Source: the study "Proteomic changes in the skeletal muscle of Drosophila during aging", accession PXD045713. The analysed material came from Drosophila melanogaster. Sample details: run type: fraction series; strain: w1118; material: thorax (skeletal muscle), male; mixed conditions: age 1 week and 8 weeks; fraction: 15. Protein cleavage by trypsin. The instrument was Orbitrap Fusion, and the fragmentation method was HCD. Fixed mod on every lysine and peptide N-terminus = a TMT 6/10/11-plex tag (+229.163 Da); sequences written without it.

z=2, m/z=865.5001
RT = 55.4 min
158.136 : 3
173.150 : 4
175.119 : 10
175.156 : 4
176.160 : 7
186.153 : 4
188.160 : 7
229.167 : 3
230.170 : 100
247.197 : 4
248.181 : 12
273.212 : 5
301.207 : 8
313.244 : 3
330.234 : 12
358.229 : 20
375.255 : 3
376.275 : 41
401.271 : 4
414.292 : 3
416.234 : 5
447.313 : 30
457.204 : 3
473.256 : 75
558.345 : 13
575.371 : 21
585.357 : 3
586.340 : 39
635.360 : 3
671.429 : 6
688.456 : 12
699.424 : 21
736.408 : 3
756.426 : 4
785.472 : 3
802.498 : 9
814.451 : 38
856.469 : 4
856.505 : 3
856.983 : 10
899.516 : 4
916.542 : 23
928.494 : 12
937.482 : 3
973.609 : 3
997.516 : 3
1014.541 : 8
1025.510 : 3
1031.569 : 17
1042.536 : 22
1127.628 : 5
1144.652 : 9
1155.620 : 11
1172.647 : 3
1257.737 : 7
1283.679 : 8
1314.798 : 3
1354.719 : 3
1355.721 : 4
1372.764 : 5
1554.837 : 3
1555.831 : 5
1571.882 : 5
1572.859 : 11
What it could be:
1) QDLIDNNLQAK (high, 99%)
Formula: C69[13C]8H130N18[15N]2O24
Share of listed intensity explained: 80%
Backbone bonds with an ion: 10 of 10
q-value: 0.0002
Source protein: IP18173p (Sec20, Q9VNI9)
Protein positions: 13-23
Interpreted peaks:
158.136 : 3 (?)
173.150 : 4 (?)
175.119 : 10 (?)
175.156 : 4 (?)
176.160 : 7 (?)
186.153 : 4 (?)
188.160 : 7 (?)
229.167 : 3 (?)
230.170 : 100 (tag ion)
247.197 : 4 (?)
248.181 : 12 (?)
273.212 : 5 (?)
301.207 : 8 (?)
313.244 : 3 (?)
330.234 : 12 (a1)
358.229 : 20 (b1)
375.255 : 3 (?)
376.275 : 41 (y1)
401.271 : 4 (?)
414.292 : 3 (?)
416.234 : 5 (?)
447.313 : 30 (y2)
457.204 : 3 (internal-IDNN)
473.256 : 75 (b2)
558.345 : 13 (a3)
575.371 : 21 (y3)
585.357 : 3 (?)
586.340 : 39 (b3)
635.360 : 3 (?)
671.429 : 6 (y4-NH3)
688.456 : 12 (y4)
699.424 : 21 (b4)
736.408 : 3 (?)
756.426 : 4 (?)
785.472 : 3 (y5-NH3)
802.498 : 9 (y5)
814.451 : 38 (b5)
856.469 : 4 (?)
856.505 : 3 (?)
856.983 : 10 (p-NH3²⁺)
899.516 : 4 (y6-NH3)
916.542 : 23 (y6)
928.494 : 12 (b6)
937.482 : 3 (?)
973.609 : 3 (?)
997.516 : 3 (?)
1014.541 : 8 (y7-NH3)
1025.510 : 3 (b7-NH3)
1031.569 : 17 (y7)
1042.536 : 22 (b7)
1127.628 : 5 (y8-NH3)
1144.652 : 9 (y8)
1155.620 : 11 (b8)
1172.647 : 3 (?)
1257.737 : 7 (y9)
1283.679 : 8 (b9)
1314.798 : 3 (?)
1354.719 : 3 (b10)
1355.721 : 4 (b10 13C)
1372.764 : 5 (y10)
1554.837 : 3 (?)
1555.831 : 5 (?)
1571.882 : 5 (?)
1572.859 : 11 (?)